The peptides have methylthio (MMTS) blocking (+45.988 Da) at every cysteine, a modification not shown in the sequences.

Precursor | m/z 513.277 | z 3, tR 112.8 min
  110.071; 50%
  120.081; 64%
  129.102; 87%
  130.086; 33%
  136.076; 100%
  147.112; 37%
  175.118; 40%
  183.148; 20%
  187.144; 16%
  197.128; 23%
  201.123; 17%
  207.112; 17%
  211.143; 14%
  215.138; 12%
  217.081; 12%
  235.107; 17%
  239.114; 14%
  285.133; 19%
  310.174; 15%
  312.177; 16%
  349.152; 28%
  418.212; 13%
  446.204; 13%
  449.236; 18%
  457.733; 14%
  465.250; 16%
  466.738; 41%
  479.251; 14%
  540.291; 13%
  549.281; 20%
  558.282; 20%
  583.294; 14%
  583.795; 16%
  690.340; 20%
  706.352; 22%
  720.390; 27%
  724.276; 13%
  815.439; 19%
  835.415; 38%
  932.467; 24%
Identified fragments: 110.071 [imm(H)]; 120.081 [imm(F)]; 129.102 [y1-H2O]; 130.086 [y1-NH3]; 136.076 [imm(Y)]; 147.112 [y1]; 197.128 [a2]; 201.123 [internal SL]; 207.112 [b2-H2O]; 239.114 [internal HT]; 285.133 [internal FH]; 310.174 [y2]; 479.251 [b8^2+]; 549.281 [b10-H2O^2+]; 558.282 [b10^2+]; 706.352 [b6-NH3]; 815.439 [y7]
Suggested sequence: (pyro)-QLLFHTPHASLYK [probable, 90%]
Calculated monoisotopic mass: 1536.8089 Da
Backbone bonds with an ion: 5 of 12
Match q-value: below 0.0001
Organism: Saccharomyces cerevisiae
Residues whose order the peaks leave open: Q1-T6, P7-H8, A9-S10

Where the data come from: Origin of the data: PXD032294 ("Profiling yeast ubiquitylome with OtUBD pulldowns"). The biological material was derived from Saccharomyces cerevisiae. The sample: material: whole cell lysate, affinity pulldown eluate; medium: YPD; time: mid-exponential phase. Proteins were proteolysed with trypsin. Acquisition was done on Q Exactive.